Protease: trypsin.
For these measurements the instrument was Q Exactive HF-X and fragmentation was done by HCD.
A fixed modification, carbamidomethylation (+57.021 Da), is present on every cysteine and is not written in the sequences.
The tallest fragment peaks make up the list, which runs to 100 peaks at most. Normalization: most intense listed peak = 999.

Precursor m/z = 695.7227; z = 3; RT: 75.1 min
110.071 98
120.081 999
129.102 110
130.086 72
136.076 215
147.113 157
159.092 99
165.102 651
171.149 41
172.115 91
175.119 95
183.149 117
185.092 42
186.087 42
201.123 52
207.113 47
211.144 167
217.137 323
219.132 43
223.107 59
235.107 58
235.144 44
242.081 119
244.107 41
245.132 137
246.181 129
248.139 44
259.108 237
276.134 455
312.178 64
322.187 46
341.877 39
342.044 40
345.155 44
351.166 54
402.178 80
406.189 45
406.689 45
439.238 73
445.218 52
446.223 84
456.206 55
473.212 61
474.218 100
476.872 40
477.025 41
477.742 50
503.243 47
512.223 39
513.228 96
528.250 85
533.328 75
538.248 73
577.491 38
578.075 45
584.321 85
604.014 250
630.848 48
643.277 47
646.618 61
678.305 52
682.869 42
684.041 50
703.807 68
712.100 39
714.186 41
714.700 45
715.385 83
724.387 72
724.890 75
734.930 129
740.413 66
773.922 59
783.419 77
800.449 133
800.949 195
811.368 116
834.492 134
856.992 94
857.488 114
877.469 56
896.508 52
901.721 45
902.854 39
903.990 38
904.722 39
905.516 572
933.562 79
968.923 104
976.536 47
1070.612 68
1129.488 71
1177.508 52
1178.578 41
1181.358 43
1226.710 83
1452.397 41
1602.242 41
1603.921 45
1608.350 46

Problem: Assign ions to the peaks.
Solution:
147.113,y1 +K
246.181,y2 +V
533.328,y5 +STV
834.492,y8 +TSI
933.562,y9 +V
1070.612,y10 +H
1226.710,y12 +GV
734.930,y13(2+) +K(+114.04)
800.449,y14(2+) +M
856.992,y15(2+) +L
905.516,y16(2+) +P
604.014,y16(3+)
276.134,b2 +FQ
129.102,y1-H2O
130.086,y1-NH3
896.508,y16-H2O(2+)
259.108,b2-NH3
248.139,a2
584.321,internal PLMK(+114.04)
740.413,internal PLMK(+114.04)GV
110.071,imm H
120.081,imm F
800.949,y14(2+) isotope
857.488,y15(2+) isotope

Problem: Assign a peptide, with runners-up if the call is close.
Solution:
  FQPLMK(+114.04)GVHVTSISTVVK - 99%